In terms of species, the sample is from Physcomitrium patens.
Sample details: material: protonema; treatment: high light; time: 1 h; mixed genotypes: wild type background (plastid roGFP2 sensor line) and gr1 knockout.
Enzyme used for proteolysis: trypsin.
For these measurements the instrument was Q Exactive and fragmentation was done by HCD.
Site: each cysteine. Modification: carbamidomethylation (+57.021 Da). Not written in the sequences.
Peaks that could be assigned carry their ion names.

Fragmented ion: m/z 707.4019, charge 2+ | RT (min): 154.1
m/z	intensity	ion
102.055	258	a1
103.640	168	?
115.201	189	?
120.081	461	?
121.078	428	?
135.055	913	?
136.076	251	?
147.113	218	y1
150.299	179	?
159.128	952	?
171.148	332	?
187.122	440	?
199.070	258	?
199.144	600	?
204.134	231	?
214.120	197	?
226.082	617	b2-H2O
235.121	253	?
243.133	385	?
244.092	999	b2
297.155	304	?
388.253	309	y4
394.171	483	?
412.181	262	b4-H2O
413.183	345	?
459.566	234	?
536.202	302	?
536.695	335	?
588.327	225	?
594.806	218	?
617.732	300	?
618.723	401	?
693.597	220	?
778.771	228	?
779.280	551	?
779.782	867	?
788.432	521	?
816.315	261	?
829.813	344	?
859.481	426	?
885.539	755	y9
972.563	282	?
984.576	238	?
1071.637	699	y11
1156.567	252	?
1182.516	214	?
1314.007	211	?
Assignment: ENVSVALLEAGLAK (prob. 90%)
Molecular formula: C62H108N16O21; Theoretical neutral mass: 1412.7875 Da; Share of listed intensity explained: 23%; Cleavages seen: 5 of 13; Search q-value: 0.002; Organism: Physcomitrium patens; Measured neutral mass: 1412.789 Da